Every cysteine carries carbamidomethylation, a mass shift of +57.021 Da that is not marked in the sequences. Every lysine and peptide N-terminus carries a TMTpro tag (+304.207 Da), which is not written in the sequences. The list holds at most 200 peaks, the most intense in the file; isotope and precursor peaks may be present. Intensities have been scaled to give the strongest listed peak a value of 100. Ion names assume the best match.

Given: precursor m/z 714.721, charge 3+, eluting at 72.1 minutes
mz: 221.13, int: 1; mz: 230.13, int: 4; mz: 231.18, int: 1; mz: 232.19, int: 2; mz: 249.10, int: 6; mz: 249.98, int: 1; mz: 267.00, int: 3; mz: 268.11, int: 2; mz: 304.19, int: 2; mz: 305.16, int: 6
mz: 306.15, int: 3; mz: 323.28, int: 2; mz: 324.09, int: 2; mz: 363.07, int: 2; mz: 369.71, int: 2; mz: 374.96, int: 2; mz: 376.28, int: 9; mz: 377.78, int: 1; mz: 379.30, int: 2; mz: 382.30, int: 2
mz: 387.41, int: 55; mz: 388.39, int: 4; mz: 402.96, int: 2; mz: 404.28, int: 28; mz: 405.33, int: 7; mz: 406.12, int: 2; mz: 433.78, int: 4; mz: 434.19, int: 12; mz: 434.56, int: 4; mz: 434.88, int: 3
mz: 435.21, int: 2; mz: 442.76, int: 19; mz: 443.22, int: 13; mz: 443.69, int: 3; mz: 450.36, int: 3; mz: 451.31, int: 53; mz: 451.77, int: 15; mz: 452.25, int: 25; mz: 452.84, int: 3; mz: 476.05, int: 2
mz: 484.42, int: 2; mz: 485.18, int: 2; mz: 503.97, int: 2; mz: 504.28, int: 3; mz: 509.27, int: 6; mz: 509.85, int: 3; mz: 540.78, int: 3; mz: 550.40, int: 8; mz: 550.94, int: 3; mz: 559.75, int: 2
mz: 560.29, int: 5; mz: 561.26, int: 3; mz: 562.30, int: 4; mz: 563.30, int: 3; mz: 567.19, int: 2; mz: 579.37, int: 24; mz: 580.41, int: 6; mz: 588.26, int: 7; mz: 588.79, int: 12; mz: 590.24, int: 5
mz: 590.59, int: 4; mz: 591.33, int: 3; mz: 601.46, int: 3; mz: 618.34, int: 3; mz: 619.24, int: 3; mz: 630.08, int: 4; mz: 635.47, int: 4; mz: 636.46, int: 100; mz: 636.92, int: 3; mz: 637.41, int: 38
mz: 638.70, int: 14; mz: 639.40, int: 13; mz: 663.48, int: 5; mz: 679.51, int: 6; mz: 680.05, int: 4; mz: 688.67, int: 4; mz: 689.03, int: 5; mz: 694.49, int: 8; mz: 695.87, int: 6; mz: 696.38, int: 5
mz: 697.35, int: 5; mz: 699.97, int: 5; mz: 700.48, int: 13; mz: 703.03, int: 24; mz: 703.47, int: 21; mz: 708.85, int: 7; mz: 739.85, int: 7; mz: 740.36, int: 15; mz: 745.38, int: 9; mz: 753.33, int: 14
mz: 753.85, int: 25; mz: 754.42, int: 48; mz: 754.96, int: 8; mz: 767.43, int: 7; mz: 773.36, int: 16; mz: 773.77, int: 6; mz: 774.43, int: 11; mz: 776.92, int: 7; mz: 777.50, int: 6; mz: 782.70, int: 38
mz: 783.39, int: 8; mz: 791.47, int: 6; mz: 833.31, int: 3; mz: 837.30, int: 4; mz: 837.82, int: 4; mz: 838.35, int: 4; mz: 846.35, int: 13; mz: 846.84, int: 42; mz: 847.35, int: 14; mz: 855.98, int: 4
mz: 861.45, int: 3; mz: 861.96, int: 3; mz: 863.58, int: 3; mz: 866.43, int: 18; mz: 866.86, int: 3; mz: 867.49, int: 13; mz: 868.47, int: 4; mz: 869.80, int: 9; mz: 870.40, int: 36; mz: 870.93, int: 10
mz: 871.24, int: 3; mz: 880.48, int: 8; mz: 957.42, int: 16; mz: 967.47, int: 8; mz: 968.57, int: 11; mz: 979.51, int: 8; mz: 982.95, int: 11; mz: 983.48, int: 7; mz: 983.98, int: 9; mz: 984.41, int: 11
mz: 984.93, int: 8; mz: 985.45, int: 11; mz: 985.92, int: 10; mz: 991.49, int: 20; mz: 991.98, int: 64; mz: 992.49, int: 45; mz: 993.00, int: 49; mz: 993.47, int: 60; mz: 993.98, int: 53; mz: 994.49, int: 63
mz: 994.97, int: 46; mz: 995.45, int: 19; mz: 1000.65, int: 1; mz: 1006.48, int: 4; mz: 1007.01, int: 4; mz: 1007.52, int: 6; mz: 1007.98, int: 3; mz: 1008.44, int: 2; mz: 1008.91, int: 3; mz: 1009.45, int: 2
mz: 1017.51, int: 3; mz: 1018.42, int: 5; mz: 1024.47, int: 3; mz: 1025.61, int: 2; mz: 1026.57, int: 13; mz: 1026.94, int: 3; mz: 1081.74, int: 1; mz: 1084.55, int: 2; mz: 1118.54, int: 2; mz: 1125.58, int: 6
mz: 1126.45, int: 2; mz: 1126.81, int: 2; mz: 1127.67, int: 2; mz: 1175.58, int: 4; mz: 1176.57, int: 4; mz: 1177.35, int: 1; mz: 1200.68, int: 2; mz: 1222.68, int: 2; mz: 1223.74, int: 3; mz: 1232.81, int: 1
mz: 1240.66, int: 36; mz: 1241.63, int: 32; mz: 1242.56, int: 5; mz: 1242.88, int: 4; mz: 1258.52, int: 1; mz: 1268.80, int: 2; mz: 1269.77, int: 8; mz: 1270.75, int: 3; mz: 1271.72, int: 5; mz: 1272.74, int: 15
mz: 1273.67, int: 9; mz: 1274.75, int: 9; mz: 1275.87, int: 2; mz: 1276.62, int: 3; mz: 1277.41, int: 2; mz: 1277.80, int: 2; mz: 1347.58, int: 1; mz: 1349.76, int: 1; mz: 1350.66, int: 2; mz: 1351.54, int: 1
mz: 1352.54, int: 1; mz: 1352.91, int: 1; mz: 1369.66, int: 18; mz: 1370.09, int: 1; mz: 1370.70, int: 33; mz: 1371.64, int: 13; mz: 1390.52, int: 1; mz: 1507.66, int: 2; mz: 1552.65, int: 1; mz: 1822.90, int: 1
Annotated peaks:
451.31: y1 +K
579.37: y2 +Q
636.46: y3 +G
773.36: y4 +H
387.41: y4^2
451.77: y5^2 +E
1017.51: y6 +D
509.27: y6^2
1118.54: y7 +T
559.75: y7^2
1175.58: y8 +G
588.79: y8^2
1276.62: y9 +T
638.70: y9^2
776.92: y11^2 +YL
870.40: y12^2 +W
404.28: b1 +V
753.33: b3 +WY
866.43: b4 +L
967.47: b5 +T
1125.58: b7 +GT
1240.66: b8 +D
1369.66: b9 +E
753.85: b10^2 +H
782.70: b11^2 +G
846.84: b12^2 +Q
618.34: y3-H2O
1222.68: b8-H2O
376.28: a1
405.33: b1 13C
580.41: y2 13C
1126.45: b7 13C
1241.63: b8 13C
Rank 1: VWYLTGTDEHGQK
Match confidence: 99%
Modifications: only the fixed ones | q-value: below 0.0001 | From protein: Methionine--tRNA ligase (metG, A0ABY3WHZ4) | Organism: Streptomyces formicae | Precursor neutral mass: 2141.141 Da | Order taken from the database: none

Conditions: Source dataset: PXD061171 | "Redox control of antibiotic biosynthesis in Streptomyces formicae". Taxon: Streptomyces formicae. Recorded for this sample: material: whole-cell biomass; medium: SFM agar; time: 5 days growth. Digest: trypsin. Fragmentation: CID; instrument: Orbitrap Eclipse. Fragments were measured at unit resolution, so match them within 0.5 m/z.